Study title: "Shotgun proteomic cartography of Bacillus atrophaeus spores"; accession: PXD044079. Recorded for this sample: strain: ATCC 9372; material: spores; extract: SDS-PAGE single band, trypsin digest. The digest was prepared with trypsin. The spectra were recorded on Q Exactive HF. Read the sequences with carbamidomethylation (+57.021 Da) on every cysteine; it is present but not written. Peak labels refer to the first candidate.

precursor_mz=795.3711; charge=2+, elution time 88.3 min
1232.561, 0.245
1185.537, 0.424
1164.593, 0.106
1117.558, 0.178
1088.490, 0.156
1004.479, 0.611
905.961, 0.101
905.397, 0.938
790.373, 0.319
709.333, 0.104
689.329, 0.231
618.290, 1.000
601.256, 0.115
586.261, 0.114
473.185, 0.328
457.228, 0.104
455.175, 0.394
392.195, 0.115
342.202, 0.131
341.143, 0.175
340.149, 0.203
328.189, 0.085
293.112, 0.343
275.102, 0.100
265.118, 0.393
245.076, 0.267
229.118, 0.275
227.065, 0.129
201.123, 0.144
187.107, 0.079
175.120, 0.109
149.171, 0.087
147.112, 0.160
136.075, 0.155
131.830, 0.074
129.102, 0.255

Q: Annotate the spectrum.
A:
y1-H2O: 129.102
y1: 147.112
internal DL-CO: 201.123
b2-H2O: 227.065
internal DL: 229.118
b2: 245.076
b3-H2O: 340.149
internal PEN: 341.143
internal LDL: 342.202
y3: 392.195
b4-H2O: 455.175
internal DLDL: 457.228
b4: 473.185
b5: 586.261
y5-NH3: 601.256
y5: 618.290
y6: 689.329
y7: 790.373
y8: 905.397
y9: 1004.479
y10: 1117.558
y11: 1232.561

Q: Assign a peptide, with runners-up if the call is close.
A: EDLDLVDTAPENMK [99%]